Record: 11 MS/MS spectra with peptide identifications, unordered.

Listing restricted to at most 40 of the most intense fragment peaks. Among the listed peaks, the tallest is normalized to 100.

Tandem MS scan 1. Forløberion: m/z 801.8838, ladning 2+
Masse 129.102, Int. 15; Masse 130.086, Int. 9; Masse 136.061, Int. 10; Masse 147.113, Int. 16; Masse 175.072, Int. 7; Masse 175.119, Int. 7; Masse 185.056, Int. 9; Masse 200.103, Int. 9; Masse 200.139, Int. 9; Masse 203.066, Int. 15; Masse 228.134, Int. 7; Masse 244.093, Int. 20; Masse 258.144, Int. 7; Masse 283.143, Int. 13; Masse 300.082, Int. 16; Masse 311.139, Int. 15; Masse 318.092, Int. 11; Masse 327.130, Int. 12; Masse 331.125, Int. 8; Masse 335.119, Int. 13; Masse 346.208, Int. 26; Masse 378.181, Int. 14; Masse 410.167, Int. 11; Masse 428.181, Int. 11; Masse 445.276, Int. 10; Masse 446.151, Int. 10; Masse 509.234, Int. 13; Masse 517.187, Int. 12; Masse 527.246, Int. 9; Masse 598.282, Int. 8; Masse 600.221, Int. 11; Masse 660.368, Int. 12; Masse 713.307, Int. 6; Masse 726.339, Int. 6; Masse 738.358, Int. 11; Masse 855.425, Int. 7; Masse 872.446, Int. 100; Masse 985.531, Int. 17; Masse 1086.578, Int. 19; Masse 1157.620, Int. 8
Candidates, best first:
  N[Deamidated]SDQATLPDNTVAQK (98%)
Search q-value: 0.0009
Matched peaks:
129.102,y(1)-H2O
130.086,y(1)-NH3
147.113,y(1)
175.072,a(2)
185.056,b(2)-H2O
200.103,internal QA
203.066,b(2)
244.093,internal DQ
258.144,y(2)-NH3
300.082,b(3)-H2O
318.092,b(3)
327.130,internal PDN
331.125,internal SDQ
346.208,y(3)
445.276,y(4)
446.151,b(4)
517.187,b(5)
527.246,internal PDNTV
598.282,internal PDNTVA
600.221,b(6)-H2O
660.368,y(6)
713.307,b(7)-H2O
855.425,y(8)-NH3
872.446,y(8)
985.531,y(9)
1086.578,y(10)
1157.620,y(11)

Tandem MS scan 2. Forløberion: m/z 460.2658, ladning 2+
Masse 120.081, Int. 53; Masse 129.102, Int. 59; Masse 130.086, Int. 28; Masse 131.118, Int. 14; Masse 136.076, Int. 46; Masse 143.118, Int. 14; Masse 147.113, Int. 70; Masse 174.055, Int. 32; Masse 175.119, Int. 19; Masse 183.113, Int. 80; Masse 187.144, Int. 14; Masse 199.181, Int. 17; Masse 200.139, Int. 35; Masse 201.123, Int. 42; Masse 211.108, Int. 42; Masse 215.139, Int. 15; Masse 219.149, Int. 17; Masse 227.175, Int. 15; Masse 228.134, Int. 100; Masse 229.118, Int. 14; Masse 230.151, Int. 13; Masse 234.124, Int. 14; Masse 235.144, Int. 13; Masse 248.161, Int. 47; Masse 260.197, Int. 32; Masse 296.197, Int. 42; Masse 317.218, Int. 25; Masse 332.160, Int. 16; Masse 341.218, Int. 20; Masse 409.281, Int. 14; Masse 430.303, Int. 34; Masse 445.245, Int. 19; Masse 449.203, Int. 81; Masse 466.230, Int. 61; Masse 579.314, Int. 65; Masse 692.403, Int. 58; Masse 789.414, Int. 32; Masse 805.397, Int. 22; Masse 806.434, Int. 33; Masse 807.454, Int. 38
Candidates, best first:
  LNLLW[Dioxidation]TK (90%)
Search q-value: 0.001
Matched peaks:
129.102,y(1)-H2O
130.086,y(1)-NH3
147.113,y(1)
199.181,internal LL-CO
200.139,a(2)
211.108,b(2)-NH3
227.175,internal LL
228.134,b(2)
230.151,y(2)-H2O
248.161,y(2)
332.160,internal LW[Dioxidation]
341.218,b(3)
445.245,internal LLW[Dioxidation]
449.203,y(3)-NH3
466.230,y(3)
579.314,y(4)
692.403,y(5)
789.414,y(6)-NH3
806.434,y(6)

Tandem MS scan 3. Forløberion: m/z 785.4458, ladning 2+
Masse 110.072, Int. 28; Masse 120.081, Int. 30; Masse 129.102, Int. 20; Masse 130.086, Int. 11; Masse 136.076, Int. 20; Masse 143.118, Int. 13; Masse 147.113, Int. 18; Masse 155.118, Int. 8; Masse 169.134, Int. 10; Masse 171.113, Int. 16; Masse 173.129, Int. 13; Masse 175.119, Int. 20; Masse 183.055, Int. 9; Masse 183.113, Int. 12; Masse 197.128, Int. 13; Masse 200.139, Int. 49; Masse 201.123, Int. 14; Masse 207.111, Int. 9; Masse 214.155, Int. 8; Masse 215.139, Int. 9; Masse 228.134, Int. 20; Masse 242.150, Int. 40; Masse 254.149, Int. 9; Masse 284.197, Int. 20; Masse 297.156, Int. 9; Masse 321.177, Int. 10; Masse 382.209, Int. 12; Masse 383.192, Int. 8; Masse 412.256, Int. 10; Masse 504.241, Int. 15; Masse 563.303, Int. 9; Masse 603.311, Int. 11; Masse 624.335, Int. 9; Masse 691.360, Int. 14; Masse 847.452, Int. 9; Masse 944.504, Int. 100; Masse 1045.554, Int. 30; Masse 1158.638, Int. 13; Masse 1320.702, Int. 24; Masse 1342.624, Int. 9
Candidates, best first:
  GLIQLTPGVQLESSK (99%)
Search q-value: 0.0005
Matched peaks:
129.102,y(1)-H2O
130.086,y(1)-NH3
143.118,a(2)
147.113,y(1)
171.113,b(2)
254.149,internal PGV
284.197,b(3)
321.177,y(3)
382.209,internal PGVQ
412.256,b(4)
563.303,y(5)
624.335,internal PGVQLE
691.360,y(6)
847.452,y(8)
944.504,y(9)
1045.554,y(10)
1158.638,y(11)

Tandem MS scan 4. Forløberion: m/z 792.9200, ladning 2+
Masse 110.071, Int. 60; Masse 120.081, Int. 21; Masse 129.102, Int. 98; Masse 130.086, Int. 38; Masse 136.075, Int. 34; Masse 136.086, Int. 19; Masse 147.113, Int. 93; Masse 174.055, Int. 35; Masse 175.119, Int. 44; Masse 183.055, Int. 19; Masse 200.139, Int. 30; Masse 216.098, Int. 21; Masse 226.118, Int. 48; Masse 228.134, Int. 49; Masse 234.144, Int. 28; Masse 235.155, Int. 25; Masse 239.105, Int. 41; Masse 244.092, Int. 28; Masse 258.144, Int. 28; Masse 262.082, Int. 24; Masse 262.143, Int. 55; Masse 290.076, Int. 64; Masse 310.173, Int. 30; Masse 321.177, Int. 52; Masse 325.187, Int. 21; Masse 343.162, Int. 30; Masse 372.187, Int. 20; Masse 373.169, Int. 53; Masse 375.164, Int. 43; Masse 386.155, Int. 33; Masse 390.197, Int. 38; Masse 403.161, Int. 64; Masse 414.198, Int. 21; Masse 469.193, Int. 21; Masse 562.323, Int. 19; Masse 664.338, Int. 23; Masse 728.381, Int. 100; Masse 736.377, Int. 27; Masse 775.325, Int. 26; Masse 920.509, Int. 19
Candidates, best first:
  LNDALHAIQTSVSSK as its M+1 isotope (90%)
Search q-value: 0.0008
Matched peaks:
110.071,Imm-H
129.102,y(1)-H2O
130.086,y(1)-NH3
147.113,y(1)
200.139,a(2)
228.134,b(2)
234.144,y(2)
321.177,y(3)
343.162,b(3)
414.198,b(4)
664.338,b(6)
736.377,y(7)
920.509,y(9)

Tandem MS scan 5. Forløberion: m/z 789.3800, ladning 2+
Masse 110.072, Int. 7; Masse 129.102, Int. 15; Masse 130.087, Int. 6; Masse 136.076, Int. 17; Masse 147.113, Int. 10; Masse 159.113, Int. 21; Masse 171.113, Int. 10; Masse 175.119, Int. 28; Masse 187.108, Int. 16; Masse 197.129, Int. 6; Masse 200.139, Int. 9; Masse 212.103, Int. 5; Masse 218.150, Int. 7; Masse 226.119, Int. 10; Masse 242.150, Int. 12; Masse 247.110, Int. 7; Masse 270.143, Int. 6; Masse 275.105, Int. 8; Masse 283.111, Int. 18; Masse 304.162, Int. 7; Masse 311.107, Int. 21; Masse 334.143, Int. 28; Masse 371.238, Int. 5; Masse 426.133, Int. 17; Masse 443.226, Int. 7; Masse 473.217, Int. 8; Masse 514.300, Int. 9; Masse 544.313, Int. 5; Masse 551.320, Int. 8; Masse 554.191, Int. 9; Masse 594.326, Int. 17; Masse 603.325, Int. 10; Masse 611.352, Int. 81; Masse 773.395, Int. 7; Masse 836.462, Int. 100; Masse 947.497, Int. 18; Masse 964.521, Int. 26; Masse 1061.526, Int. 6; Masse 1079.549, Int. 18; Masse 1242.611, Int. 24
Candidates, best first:
  NVM[Oxidation]HDQPQPPLER as its M+1 isotope (95%)
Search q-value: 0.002; Protein: UDP-glucuronosyltransferase (LOC118279154, A0A9R0DX47)
Matched peaks:
110.072,Imm-H
175.119,y(1)
226.119,internal QP
247.110,internal VM[Oxidation]
304.162,y(2)
514.300,y(4)
594.326,y(5)-NH3
611.352,y(5)
836.462,y(7)
947.497,y(8)-NH3
964.521,y(8)
1079.549,y(9)

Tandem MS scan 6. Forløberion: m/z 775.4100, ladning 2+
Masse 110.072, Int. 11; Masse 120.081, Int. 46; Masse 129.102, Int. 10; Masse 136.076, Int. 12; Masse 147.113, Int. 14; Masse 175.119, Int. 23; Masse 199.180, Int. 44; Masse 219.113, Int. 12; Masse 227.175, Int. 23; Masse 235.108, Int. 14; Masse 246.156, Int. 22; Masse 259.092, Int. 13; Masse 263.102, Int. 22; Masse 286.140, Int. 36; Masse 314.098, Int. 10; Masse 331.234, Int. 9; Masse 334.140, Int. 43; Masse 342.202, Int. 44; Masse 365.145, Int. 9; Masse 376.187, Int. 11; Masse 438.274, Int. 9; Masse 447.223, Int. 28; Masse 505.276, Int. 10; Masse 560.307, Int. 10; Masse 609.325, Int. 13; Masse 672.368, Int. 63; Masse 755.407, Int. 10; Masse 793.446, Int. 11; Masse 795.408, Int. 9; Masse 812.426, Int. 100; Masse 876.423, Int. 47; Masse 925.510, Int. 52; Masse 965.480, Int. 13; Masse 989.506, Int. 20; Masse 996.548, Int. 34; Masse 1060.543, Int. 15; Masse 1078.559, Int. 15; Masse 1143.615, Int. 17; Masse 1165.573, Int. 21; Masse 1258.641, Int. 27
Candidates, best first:
  LLDFAIGM[Oxidation]PSLEAR as its M+1 isotope (99%)
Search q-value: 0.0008; Protein: Uncharacterized protein LOC118264379 (LOC118264379, A0A9R0E9D5)
Matched peaks:
120.081,Imm-F
175.119,y(1)
199.180,a(2)
227.175,b(2)
246.156,y(2)
334.140,internal DFA
342.202,b(3)
376.187,internal LDF
447.223,internal LDFA
560.307,b(5)
672.368,y(6)
755.407,y(7)-CH4SO
812.426,y(8)-CH4SO
876.423,y(8)
925.510,y(9)-CH4SO
989.506,y(9)
996.548,y(10)-CH4SO
1060.543,y(10)
1143.615,y(11)-CH4SO
1258.641,y(12)-CH4SO

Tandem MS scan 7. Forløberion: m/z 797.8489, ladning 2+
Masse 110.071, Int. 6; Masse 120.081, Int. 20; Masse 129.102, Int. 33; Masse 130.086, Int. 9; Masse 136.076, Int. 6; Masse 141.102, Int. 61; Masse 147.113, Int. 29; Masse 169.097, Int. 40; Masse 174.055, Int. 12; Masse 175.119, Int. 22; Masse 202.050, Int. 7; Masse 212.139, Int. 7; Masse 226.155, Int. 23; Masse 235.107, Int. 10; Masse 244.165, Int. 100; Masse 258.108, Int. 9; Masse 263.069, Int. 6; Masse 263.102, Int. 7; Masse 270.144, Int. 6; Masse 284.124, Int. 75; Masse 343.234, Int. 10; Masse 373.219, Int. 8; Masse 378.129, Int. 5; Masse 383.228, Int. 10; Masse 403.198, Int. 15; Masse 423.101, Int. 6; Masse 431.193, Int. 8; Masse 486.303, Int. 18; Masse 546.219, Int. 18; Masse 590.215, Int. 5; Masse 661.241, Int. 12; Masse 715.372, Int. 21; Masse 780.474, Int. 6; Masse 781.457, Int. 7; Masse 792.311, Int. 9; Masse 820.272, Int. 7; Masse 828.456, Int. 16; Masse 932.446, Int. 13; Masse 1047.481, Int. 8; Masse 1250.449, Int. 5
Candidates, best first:
  M[Oxidation]DC[Carbamidomethyl]EDVIGGDLPTR as its M+1 isotope (90%)
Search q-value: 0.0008
Matched peaks:
175.119,y(1)
263.069,b(2)
373.219,y(3)
423.101,b(3)
486.303,y(4)
715.372,y(7)
828.456,y(8)

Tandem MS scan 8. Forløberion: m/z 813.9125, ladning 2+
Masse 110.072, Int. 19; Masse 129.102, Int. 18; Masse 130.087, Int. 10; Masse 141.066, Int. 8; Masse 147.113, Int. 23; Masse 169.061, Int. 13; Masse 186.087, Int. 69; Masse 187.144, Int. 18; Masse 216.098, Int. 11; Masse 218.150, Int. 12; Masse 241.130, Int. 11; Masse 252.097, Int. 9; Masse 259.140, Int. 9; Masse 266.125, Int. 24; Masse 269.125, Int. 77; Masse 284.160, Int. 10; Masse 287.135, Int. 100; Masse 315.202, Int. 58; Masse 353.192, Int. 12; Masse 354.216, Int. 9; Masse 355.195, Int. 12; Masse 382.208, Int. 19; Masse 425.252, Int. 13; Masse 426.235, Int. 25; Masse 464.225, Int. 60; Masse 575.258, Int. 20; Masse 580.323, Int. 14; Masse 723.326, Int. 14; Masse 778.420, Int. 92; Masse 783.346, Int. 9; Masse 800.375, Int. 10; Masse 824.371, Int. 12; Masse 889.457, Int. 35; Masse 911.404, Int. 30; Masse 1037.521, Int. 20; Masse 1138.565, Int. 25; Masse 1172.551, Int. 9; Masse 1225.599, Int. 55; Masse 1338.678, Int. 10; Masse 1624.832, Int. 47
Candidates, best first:
  ANTLSTMQPTHQPAK as its M+2 isotope (99%)
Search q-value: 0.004; Protein: SFRICE_003679 (SFRICE_003679, A0A2H1V394)
Matched peaks:
110.072,Imm-H
129.102,y(1)-H2O
130.087,y(1)-NH3
147.113,y(1)
169.061,b(2)-NH3
186.087,b(2)
216.098,internal NT
218.150,y(2)
259.140,a(3)
266.125,internal HQ
269.125,b(3)-H2O
287.135,b(3)
315.202,y(3)
382.208,b(4)-H2O
425.252,y(4)-H2O
426.235,y(4)-NH3
464.225,internal QPTH
580.323,y(5)
778.420,y(7)
889.457,y(8)-NH3
1037.521,y(9)
1138.565,y(10)
1225.599,y(11)
1338.678,y(12)

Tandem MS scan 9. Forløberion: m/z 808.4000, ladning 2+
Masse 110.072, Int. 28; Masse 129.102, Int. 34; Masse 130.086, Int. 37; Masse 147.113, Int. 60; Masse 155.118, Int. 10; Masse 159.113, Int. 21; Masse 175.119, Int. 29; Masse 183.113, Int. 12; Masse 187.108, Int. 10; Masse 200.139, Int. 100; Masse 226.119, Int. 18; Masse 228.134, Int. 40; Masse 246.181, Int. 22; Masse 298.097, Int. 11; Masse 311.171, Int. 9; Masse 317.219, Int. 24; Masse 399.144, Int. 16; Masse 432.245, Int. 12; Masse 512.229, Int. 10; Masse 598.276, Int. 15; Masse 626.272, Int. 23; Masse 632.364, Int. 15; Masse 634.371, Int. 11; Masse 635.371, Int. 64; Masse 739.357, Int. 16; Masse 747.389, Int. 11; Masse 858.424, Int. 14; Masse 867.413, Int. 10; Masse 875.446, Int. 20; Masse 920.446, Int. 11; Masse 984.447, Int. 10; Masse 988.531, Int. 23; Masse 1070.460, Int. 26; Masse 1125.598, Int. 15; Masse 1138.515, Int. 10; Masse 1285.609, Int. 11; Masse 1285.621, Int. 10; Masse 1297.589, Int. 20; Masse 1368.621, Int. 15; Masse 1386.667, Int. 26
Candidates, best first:
  NITC[Carbamidomethyl]HIQDSLDAVK as its M+2 isotope (90%)
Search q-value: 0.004; Protein: Uncharacterized protein CG7065 isoform X1 (LOC118262423, A0A9R0CUE5)
Matched peaks:
110.072,Imm-H
129.102,y(1)-H2O
130.086,y(1)-NH3
147.113,y(1)
200.139,a(2)
228.134,b(2)
246.181,y(2)
298.097,internal C[Carbamidomethyl]H
311.171,b(3)-H2O
317.219,y(3)
399.144,internal TC[Carbamidomethyl]H
432.245,y(4)
512.229,internal ITC[Carbamidomethyl]H
598.276,a(5)
626.272,b(5)
632.364,y(6)
739.357,b(6)
747.389,y(7)
858.424,y(8)-NH3
867.413,b(7)
875.446,y(8)
988.531,y(9)
1125.598,y(10)
1285.621,y(11)
1297.589,b(11)
1368.621,b(12)
1386.667,y(12)

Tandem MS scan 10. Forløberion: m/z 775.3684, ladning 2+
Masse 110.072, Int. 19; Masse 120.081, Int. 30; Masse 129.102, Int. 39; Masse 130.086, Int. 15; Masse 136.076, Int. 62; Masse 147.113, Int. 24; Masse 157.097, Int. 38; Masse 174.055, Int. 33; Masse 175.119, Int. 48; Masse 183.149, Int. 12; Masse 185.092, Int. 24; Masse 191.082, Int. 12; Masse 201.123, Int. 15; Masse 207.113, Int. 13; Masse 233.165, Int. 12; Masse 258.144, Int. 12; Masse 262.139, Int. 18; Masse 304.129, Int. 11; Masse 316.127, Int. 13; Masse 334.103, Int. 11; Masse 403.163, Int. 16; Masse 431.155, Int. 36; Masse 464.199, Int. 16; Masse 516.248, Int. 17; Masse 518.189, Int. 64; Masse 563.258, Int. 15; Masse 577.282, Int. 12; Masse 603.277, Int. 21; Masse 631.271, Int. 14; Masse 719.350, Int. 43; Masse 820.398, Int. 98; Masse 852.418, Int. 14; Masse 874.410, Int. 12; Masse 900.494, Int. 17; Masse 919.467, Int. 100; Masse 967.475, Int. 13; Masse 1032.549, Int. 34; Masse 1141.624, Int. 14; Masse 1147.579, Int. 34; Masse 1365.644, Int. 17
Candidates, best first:
  GTYM[Oxidation]LYNIISDDK as its M+1 isotope (90%)
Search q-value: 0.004; Protein: Protein unc-45 homolog B (LOC118274680, A0A2H1V0Z9)
Matched peaks:
129.102,y(1)-H2O
130.086,y(1)-NH3
136.076,Imm-Y
147.113,y(1)
262.139,y(2)
304.129,b(3)-H2O
464.199,y(4)
577.282,y(5)
967.475,y(8)

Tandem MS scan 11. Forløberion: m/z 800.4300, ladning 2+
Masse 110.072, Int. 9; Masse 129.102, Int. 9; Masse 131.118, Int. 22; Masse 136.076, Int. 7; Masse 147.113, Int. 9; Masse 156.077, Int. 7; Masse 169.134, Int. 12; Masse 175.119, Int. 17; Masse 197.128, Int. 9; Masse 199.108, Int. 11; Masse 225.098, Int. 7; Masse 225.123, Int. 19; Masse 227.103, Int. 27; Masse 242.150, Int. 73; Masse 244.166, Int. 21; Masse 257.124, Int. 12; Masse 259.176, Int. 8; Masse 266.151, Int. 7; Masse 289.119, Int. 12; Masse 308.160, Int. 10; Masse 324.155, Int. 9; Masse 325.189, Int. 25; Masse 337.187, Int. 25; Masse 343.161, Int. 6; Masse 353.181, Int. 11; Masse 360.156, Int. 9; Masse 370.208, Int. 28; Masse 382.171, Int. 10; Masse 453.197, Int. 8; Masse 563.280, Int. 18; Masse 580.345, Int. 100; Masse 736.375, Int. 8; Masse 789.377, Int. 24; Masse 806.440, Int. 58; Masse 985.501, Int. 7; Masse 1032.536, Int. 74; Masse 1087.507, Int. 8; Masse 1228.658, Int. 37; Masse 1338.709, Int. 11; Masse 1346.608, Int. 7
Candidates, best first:
  LQQPVPEPEPPAAPK as its M+2 isotope (90%)
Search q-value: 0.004
Matched peaks:
129.102,y(1)-H2O
147.113,y(1)
169.134,internal PV-CO
197.128,internal PV
199.108,internal PE-CO
225.123,b(2)-NH3
227.103,internal PE
242.150,b(2)
244.166,y(2)
257.124,internal QQ
266.151,internal PPA
324.155,internal PEP
325.189,internal QPV
337.187,internal PPAA
353.181,b(3)-NH3
370.208,b(3)
453.197,internal PEPE
563.280,internal PEPPAA
580.345,y(6)
806.440,y(8)
1032.536,y(10)
1228.658,y(12)
1338.709,y(13)-H2O

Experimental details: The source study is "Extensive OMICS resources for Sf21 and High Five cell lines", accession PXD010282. Species listed for the study: Spodoptera frugiperda and Trichoplusia ni. The proteins were cleaved with trypsin. Fragment peaks have been charge-reduced to 1+ wherever their charge could be determined.